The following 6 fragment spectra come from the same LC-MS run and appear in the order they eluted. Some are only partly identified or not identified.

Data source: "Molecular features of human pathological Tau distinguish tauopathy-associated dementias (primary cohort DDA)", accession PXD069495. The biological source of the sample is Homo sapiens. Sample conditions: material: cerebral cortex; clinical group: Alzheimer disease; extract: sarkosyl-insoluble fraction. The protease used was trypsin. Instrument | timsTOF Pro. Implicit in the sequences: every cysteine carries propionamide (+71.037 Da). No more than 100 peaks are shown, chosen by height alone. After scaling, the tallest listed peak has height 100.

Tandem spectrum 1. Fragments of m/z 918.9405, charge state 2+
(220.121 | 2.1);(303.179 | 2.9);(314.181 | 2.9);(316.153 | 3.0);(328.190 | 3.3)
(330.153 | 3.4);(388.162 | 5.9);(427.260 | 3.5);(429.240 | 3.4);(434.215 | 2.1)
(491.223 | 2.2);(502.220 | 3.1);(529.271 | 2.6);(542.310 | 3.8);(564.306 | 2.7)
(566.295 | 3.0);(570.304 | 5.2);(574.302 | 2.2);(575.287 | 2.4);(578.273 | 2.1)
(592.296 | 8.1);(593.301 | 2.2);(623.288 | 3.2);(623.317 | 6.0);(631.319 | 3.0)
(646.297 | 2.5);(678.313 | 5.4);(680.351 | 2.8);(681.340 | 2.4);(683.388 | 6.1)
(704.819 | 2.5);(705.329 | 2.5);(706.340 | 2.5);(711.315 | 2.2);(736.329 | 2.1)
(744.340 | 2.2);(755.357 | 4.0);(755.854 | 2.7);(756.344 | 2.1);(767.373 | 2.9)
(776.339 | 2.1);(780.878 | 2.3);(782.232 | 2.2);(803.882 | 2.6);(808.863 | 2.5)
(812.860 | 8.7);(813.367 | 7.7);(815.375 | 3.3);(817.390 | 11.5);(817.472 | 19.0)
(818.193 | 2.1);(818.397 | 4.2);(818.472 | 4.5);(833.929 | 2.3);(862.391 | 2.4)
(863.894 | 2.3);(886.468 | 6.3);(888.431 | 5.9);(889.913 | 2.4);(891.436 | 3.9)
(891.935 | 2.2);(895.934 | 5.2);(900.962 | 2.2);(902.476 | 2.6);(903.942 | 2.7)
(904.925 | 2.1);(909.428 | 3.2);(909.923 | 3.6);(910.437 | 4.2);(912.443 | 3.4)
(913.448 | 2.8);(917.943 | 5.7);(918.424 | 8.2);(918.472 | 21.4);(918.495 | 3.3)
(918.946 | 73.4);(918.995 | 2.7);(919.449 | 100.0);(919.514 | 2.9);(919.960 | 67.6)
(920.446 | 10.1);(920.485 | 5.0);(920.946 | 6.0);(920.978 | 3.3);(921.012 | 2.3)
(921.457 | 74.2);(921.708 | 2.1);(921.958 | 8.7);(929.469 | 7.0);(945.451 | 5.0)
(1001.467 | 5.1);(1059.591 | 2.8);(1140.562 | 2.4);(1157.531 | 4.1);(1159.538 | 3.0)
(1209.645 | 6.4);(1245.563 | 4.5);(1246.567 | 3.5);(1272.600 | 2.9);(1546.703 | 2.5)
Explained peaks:
| m/z | ion |
|---|---|
| 328.190 | b3 |
| 429.240 | b4 |
| 564.306 | a5 |
| 566.295 | y6 |
| 592.296 | b5 |
| 593.301 | b5 M+1 |
| 623.288 | y14^2 |
| 623.317 | y7 |
| 631.319 | b6-18 |
| 704.819 | y15^2 |
| 706.340 | b7 |
| 755.357 | y16^2 |
| 755.854 | y16^2 M+1 |
| 812.860 | y17^2 |
| 813.367 | y17^2 M+1 |
| 817.390 | y9 |
| 818.397 | y9 M+1 |
| 862.391 | y18^2 |
| 888.431 | y10 |
| 910.437 | parent-17^2 |
| 945.451 | y11 |
| 1157.531 | b11 |
| 1245.563 | y14 |
| 1246.567 | y14 M+1 |
| 1546.703 | b16 |
Likeliest peptide: IVDTYGGWGAHGGGAFSGK (prob. 99%)
Mods: none
Precursor mass error: +4.0 ppm
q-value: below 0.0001
Precursor neutral mass: 1835.866 Da

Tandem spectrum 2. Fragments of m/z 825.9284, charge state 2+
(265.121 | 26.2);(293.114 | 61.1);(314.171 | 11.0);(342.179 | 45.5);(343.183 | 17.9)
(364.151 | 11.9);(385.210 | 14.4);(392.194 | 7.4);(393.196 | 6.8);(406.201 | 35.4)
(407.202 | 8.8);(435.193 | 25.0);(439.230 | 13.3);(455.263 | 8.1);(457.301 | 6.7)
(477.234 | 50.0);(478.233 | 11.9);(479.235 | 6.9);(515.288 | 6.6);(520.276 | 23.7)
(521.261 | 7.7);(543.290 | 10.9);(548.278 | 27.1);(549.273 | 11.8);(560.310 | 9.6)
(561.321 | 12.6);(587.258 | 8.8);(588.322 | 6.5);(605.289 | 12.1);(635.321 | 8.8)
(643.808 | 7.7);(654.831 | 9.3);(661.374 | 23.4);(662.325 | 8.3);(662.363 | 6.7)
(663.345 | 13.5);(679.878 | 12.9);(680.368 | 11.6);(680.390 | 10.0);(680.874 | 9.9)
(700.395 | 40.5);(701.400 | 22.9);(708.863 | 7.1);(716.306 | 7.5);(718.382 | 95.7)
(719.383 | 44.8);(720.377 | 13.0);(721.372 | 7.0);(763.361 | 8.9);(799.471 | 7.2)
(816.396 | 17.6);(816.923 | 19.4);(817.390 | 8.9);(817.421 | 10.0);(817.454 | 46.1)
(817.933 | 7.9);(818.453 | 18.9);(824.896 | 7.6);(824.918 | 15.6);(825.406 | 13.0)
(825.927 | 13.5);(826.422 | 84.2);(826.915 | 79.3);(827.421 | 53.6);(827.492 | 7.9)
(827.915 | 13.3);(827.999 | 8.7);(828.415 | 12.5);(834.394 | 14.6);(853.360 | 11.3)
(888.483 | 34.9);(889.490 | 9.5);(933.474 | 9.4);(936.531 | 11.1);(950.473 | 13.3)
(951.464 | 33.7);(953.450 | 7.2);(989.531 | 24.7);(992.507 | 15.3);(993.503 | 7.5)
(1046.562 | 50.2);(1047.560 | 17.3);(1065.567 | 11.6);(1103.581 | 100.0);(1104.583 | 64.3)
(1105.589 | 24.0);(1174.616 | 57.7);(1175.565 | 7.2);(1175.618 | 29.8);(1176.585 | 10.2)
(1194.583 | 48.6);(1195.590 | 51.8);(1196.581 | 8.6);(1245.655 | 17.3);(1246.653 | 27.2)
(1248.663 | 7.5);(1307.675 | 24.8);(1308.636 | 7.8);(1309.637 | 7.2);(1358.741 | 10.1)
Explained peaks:
| m/z | ion |
|---|---|
| 265.121 | a2 |
| 293.114 | b2 |
| 314.171 | ELA internal |
| 385.210 | ELAA internal |
| 406.201 | b3 |
| 407.202 | b3 M+1 |
| 477.234 | b4 |
| 478.233 | b4 M+1 |
| 479.235 | b4 M+2 |
| 520.276 | a5 |
| 543.290 | y5-17 |
| 548.278 | b5 |
| 560.310 | y5 |
| 605.289 | b6 |
| 661.374 | y6 |
| 662.325 | b7 |
| 679.878 | y15^2 |
| 718.382 | y7 |
| 719.383 | y7 M+1 |
| 763.361 | b8 |
| 816.396 | b9-18 |
| 816.923 | parent-18^2 |
| 817.421 | parent-18^2 M+1 |
| 817.454 | y8 |
| 818.453 | y8 M+1 |
| 825.927 | parent^2 |
| 834.394 | b9 |
| 888.483 | y9 |
| 889.490 | y9 M+1 |
| 933.474 | b10 |
| 989.531 | y10 |
| 1046.562 | y11 |
| 1047.560 | y11 M+1 |
| 1103.581 | y12 |
| 1104.583 | y12 M+1 |
| 1105.589 | y12 M+2 |
| 1174.616 | y13 |
| 1175.618 | y13 M+1 |
| 1245.655 | y14 |
| 1358.741 | y15 |
Likeliest peptide: YELAAGGTAVGTGLNTR (prob. 99%)
Mods: none
Precursor mass error: +3.0 ppm
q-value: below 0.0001
Precursor neutral mass: 1649.842 Da

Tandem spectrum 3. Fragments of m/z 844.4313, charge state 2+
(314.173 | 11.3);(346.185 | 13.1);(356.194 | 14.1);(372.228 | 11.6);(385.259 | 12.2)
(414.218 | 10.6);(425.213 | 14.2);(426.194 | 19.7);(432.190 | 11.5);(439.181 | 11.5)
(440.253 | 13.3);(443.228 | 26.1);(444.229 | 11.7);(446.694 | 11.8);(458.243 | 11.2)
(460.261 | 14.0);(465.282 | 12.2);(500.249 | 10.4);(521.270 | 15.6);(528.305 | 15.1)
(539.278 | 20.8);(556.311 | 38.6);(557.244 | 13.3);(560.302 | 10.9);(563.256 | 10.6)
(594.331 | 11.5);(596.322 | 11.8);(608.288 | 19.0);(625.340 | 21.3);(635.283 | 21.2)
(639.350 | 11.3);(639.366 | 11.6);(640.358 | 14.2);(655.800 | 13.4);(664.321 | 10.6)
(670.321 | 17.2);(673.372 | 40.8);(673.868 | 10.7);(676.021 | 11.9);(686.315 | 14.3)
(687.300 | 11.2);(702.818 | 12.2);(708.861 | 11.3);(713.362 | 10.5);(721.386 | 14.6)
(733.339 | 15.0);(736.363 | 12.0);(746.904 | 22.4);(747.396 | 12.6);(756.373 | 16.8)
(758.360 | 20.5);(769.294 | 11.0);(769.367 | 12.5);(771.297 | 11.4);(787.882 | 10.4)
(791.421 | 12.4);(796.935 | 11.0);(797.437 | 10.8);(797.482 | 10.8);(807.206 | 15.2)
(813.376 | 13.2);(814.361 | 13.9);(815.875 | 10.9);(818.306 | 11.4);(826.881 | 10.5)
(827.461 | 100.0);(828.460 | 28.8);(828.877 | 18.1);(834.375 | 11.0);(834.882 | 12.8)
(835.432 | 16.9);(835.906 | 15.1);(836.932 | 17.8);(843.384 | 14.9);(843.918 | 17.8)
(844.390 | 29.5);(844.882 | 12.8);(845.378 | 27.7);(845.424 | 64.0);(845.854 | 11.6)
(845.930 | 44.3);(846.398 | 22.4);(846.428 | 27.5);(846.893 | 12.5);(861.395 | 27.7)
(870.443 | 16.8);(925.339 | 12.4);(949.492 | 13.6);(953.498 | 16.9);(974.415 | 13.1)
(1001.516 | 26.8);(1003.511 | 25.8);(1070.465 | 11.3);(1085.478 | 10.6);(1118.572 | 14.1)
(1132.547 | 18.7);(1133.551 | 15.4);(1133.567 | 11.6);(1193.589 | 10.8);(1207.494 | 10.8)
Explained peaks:
| m/z | ion |
|---|---|
| 356.194 | GANI internal |
| 372.228 | y4 |
| 425.213 | b5-18 |
| 426.194 | b5-17 |
| 443.228 | b5 |
| 444.229 | b5 M+1 |
| 539.278 | b6-17 |
| 556.311 | b6 |
| 560.302 | y6 |
| 670.321 | b7-17 |
| 787.882 | y16^2 |
| 827.461 | y9 |
| 828.460 | y9 M+1 |
| 835.432 | parent-18^2 |
| 835.906 | parent-17^2 |
| 861.395 | b8 |
| 1001.516 | y10 |
| 1132.547 | y11 |
| 1133.551 | y11 M+1 |
Likeliest peptide: LSGANIMCPGLTSPGAK (prob. 90%)
Mods: only the fixed ones
Precursor mass error: +2.8 ppm
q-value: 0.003
Precursor neutral mass: 1686.848 Da

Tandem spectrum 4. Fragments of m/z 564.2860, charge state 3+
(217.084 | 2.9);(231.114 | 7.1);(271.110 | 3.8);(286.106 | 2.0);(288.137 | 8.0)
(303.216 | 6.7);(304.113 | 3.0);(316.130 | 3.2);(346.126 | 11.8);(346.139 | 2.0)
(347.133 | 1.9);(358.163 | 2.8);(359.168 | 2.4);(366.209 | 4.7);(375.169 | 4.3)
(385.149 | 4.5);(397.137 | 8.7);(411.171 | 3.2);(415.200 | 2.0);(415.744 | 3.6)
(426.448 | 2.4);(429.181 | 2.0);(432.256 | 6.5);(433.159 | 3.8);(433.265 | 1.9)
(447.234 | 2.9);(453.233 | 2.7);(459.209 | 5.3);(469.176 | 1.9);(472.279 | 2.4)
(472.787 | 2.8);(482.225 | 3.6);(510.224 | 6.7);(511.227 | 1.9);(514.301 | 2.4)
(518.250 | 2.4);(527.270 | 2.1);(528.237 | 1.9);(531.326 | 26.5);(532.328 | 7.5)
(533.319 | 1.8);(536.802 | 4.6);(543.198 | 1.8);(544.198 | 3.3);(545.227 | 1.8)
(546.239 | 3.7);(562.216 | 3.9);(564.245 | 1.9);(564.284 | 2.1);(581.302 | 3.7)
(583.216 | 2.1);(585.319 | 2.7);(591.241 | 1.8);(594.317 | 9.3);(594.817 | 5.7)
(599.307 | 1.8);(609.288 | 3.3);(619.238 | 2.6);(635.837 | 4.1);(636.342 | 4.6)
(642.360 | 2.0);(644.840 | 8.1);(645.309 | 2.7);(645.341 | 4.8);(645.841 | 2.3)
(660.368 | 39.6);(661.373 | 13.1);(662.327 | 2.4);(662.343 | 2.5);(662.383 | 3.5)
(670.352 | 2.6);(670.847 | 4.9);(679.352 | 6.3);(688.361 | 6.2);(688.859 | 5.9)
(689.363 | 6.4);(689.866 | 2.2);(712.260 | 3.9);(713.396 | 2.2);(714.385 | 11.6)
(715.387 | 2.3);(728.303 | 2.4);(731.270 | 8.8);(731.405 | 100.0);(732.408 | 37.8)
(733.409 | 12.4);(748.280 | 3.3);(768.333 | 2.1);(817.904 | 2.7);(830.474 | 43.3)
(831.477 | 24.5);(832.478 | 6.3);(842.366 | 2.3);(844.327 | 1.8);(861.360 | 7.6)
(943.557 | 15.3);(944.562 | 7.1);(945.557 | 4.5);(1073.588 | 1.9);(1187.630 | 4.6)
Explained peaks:
| m/z | ion |
|---|---|
| 217.084 | TD internal |
| 286.106 | STD-18 internal |
| 288.137 | a3 |
| 303.216 | y2 |
| 304.113 | STD internal |
| 316.130 | b3 |
| 346.126 | TDE internal |
| 346.139 | Q(-nh3)FS internal |
| 358.163 | DEL internal |
| 366.209 | y6^2 |
| 385.149 | b4-18 |
| 415.744 | y7^2 |
| 432.256 | y3 |
| 433.159 | STDE internal |
| 459.209 | TDEL internal |
| 472.279 | y8^2 |
| 514.301 | y4-17 |
| 531.326 | y4 |
| 532.328 | y4 M+1 |
| 536.802 | y9^2 |
| 564.284 | parent^3 |
| 585.319 | y10-18^2 |
| 591.241 | a6 |
| 594.317 | y10^2 |
| 594.817 | y10^2 M+1 |
| 619.238 | b6 |
| 635.837 | y11-18^2 |
| 636.342 | y11-18^2 M+1 |
| 642.360 | y5-18 |
| 644.840 | y11^2 |
| 645.341 | y11^2 M+1 |
| 645.841 | y11^2 M+2 |
| 660.368 | y5 |
| 661.373 | y5 M+1 |
| 679.352 | y12-18^2 |
| 688.361 | y12^2 |
| 688.859 | y12^2 M+1 |
| 689.363 | y12^2 M+2 |
| 689.866 | y12^2 M+3 |
| 713.396 | y6-18 |
| 714.385 | y6-17 |
| 715.387 | y6-17 M+1 |
| 731.405 | y6 |
| 732.408 | y6 M+1 |
| 733.409 | y6 M+2 |
| 748.280 | b7 |
| 830.474 | y7 |
| 831.477 | y7 M+1 |
| 832.478 | y7 M+2 |
| 844.327 | b8-17 |
| 861.360 | b8 |
| 943.557 | y8 |
| 944.562 | y8 M+1 |
| 1187.630 | y10 |
Likeliest peptide: GQ(-nh3)FSTDELVAEVEKR (prob. 75%)
Precursor neutral mass: 1689.836 Da

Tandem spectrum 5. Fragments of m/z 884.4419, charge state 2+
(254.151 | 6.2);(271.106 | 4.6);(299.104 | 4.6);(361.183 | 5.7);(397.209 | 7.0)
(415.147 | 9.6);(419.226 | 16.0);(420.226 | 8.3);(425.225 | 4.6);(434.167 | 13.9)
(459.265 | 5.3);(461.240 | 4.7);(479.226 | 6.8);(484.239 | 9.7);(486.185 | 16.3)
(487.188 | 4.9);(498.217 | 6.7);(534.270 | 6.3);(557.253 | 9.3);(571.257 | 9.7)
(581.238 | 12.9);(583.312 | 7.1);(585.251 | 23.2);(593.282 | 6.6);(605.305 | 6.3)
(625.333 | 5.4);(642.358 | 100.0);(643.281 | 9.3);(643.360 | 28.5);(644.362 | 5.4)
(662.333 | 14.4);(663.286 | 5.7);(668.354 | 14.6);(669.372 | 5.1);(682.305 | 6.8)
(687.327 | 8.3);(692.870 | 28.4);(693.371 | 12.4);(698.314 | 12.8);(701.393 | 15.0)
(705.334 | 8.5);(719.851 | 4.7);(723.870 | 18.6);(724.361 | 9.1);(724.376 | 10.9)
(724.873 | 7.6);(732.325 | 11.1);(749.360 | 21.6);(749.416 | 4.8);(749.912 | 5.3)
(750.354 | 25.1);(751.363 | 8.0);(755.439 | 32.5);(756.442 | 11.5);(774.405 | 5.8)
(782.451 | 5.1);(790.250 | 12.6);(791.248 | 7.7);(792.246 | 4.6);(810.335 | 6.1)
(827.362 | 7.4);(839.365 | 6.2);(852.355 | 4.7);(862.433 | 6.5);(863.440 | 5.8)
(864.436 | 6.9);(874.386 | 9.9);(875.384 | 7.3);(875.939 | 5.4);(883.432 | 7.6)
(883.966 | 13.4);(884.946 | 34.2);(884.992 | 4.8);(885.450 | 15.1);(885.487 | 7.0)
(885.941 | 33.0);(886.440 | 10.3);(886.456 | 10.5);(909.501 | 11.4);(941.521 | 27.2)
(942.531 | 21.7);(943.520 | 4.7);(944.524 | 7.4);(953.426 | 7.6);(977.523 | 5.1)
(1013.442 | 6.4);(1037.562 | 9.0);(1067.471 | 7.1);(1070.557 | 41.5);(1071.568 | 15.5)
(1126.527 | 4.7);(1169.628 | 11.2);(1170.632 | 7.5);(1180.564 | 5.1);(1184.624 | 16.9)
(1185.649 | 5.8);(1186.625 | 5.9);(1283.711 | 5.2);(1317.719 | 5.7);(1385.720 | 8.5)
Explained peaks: no assignments
Likeliest peptide: none found
Precursor neutral mass: 1766.869 Da

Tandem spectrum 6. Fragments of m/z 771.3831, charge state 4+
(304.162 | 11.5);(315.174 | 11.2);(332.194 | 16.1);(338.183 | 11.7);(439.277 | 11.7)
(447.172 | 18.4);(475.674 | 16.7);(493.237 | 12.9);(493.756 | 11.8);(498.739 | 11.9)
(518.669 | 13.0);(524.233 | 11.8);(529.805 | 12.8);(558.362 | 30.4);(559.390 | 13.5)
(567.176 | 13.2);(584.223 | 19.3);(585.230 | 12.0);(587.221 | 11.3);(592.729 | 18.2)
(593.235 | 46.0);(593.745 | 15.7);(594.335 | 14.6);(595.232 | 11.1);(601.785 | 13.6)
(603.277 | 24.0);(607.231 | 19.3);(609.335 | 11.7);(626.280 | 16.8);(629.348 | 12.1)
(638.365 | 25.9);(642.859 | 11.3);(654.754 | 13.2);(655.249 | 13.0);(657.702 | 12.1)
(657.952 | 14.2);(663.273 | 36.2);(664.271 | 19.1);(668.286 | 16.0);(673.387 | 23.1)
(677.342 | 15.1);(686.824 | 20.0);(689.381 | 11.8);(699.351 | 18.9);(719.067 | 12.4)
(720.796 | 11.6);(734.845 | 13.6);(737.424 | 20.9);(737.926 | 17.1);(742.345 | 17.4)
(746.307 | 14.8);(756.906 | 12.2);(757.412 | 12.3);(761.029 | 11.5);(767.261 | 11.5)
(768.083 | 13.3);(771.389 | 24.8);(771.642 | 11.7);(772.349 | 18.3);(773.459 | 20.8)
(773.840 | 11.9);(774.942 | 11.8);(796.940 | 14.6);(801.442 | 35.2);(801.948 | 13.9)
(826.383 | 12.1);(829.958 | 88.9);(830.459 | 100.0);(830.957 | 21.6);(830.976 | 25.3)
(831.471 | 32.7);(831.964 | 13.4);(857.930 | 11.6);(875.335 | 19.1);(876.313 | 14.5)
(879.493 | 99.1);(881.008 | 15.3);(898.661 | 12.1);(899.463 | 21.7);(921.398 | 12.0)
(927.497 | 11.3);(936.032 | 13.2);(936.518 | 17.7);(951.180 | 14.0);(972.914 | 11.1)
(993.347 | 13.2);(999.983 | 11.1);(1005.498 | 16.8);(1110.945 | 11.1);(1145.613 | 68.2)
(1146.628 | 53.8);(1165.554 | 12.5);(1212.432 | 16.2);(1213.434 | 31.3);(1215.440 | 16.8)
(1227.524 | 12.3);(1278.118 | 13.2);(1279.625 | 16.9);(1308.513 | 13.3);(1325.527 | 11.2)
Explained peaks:
| m/z | ion |
|---|---|
| 332.194 | y3 |
| 558.362 | y5 |
| 673.387 | y6 |
| 737.424 | y13^2 |
| 737.926 | y13^2 M+1 |
| 801.442 | y15^2 |
| 801.948 | y15^2 M+1 |
| 829.958 | y16^2 |
| 830.459 | y16^2 M+1 |
| 830.957 | y16^2 M+2 |
| 879.493 | y17^2 |
| 936.032 | y18^2 |
| 1145.613 | y10 |
| 1212.432 | b11 |
| 1308.513 | b12-17 |
| 1325.527 | b12 |
Likeliest peptide: ELASQPDVDGFLVGGASLKPEFVDIINAK with an iron(III) ion in place of three protons (+52.911 Da) (unlocalised) (prob. 40%)
Precursor neutral mass: 3081.503 Da